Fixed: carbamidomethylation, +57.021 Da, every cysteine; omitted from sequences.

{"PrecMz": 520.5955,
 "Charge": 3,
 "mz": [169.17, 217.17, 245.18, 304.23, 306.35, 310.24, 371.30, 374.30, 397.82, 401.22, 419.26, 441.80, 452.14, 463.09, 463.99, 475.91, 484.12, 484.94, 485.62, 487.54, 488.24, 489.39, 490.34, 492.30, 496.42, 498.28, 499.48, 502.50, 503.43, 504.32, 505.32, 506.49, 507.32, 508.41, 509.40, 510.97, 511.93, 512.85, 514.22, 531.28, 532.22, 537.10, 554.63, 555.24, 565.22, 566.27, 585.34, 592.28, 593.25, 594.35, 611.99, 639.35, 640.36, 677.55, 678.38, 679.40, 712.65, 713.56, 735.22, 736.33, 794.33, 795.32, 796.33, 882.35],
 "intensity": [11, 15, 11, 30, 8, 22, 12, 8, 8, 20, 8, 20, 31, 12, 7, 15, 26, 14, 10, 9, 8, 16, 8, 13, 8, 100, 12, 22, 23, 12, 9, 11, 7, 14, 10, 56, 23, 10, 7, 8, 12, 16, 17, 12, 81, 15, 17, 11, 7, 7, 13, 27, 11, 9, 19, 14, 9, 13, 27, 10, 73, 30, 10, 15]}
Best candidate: HTNLAGCQIINYR (99%)
Formula: C66H106N22O20S; Calculated mass: 1558.7674 Da; Precursor error: -1.8 ppm; Share of listed intensity explained: 28%; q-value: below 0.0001; Residues whose order the peaks leave open: H1-G6, C7-Q8, Y12-R13
Ion assignments:
b8^2 441.80
y3 452.14
b9^2 498.28
b10^2 554.63
y4 565.22
y4 M+1 566.27
b6 594.35
b11^2 611.99
y5 678.38
b8 882.35

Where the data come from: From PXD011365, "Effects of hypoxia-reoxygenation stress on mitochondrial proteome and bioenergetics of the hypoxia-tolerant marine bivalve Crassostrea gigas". Taxonomy: Magallana gigas. Experimental condition: material: gill mitochondria; extract: phosphoprotein-enriched mitochondrial proteins. The digest was prepared with trypsin. Fragment tolerance: 0.5 m/z.